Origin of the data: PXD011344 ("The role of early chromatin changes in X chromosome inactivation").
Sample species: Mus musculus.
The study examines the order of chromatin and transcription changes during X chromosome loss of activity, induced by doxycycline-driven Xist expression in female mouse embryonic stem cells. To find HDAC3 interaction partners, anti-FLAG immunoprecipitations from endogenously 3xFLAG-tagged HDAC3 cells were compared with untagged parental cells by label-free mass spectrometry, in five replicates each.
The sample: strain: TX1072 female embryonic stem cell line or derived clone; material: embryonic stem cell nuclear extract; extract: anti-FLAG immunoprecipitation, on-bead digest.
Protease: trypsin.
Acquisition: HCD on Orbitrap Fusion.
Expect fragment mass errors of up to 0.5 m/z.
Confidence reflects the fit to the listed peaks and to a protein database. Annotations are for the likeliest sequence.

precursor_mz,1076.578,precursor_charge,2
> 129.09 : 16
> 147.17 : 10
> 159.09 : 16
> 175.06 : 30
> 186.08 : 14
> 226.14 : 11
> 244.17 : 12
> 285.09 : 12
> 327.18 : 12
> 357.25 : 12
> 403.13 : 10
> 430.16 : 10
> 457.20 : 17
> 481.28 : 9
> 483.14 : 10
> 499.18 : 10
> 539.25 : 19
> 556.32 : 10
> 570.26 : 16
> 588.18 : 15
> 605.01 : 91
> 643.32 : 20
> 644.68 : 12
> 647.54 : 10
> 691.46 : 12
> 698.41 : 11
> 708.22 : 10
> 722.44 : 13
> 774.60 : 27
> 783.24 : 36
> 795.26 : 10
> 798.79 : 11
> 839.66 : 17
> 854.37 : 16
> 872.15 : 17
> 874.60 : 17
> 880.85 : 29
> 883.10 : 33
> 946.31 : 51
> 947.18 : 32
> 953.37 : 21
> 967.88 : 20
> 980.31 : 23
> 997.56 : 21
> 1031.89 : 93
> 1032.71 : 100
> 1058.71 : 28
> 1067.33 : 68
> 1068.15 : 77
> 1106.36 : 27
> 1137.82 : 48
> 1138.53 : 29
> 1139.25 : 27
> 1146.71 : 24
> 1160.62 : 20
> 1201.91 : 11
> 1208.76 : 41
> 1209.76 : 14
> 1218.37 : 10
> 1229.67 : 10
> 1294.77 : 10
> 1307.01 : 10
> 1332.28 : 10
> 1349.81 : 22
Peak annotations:
ion	m/z
y1 +R	175.06
y4 +PQR	556.32
y7 +QGL	854.37
y11	1208.76
y11²⁺	605.01
y15²⁺	783.24
y16²⁺ +L	839.66
y17²⁺ +S	883.10
y20²⁺ +SAA	997.56
b2 +AS	159.09
b7	588.18
y4-NH3	539.25
b6-H2O	457.20
b7-H2O	570.26
prec-H2O²⁺	1067.33
y11 iso1	1209.76
Leading candidate: ASSAASLPSGDLGALQGLPQRR
Certainty: strong, 90%
Mods: none; Calculated monoisotopic mass: 2151.1396 Da; Bond coverage: 8 of 21; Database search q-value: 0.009; Stretches of unproven order: A1-S2, S3-A5, P8-D11, L12-L15, Q16-L18, P19-R21